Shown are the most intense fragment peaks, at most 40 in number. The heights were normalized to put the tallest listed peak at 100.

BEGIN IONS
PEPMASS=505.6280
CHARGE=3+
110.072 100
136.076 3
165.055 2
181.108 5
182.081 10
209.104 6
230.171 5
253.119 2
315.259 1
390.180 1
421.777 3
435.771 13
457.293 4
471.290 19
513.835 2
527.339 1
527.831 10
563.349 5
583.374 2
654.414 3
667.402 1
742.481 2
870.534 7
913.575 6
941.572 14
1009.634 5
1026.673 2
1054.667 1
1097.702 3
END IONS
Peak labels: 182.081 [y1 +Y], 253.119 [y2 +A], 390.180 [y3 +H], 742.481 [b5], 870.534 [b6 +Q], 435.771 [b6^2+], 941.572 [b7 +A], 471.290 [b7^2+], 1054.667 [b8 +L], 527.831 [b8^2+], 563.349 [b9^2+ +A], 667.402 [b11^2+ +HA], 583.374 [b3-NH3], 654.414 [b4-NH3], 913.575 [a7], 181.108 [int AH-CO], 209.104 [int AH], 110.072 [H immonium], 136.076 [Y immonium], 230.171 [cleaved tag]
Peptide call: (+229.16)-RITAAQALAHAY (99%)
Explained intensity: 90%
Backbone bonds with an ion: 7 of 11
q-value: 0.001
Taxon: Homo sapiens
Precursor neutral mass: 1513.862 Da

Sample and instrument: The biological material was derived from Homo sapiens. Experimental condition: material: lysate mix of HEK293, K-562, HepG2 cells and placenta; method: kinobeads pull-down, TMT labelled. The digesting enzyme was trypsin.